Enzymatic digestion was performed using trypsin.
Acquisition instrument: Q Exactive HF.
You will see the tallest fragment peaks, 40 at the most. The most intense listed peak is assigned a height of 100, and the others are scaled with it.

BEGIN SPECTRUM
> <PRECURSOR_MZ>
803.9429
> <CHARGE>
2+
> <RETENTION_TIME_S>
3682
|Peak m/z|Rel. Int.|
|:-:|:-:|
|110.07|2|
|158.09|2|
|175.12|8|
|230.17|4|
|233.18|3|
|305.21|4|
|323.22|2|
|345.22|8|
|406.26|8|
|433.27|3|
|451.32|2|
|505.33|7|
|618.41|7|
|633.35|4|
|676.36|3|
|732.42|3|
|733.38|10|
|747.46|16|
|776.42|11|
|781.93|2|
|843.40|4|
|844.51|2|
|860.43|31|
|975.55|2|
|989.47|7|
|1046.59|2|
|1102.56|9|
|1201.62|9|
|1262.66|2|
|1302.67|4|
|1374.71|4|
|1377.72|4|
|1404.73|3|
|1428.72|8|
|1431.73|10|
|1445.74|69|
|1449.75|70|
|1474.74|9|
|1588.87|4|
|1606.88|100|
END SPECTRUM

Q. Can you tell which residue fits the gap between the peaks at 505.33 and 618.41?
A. Gap of 113.08 observed, consistent with residue mass 113.08 for leucine or isoleucine (L/I).

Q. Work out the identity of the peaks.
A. 175.12 is y1; 345.22 is y3; 860.43 is y8; 989.47 is y9; 1102.56 is y10; 1201.62 is y11; 406.26 is b1; 505.33 is b2; 618.41 is b3; 747.46 is b4; 844.51 is b5; 975.55 is b6; 1046.59 is b7; 1262.66 is b9; 158.09 is y1-NH3; 843.40 is y8-NH3; 1606.88 is p; 305.21 is intact tag

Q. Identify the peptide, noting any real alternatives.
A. (tmtpro)-TVIEPMASEGLR
How sure: very high

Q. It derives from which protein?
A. Plasma membrane calcium-transporting ATPase 1 (Atp2b1, P11505), residues 635 to 646.

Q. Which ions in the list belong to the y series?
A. y1, y3, y8, y9, y10 and y11.

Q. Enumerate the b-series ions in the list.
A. b1, b2, b3, b4, b5, b6, b7 and b9.

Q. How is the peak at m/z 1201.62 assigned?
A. The ion y11 accounts for m/z 1201.62: the last 11 residues (VIEPMASEGLR), charge 1+.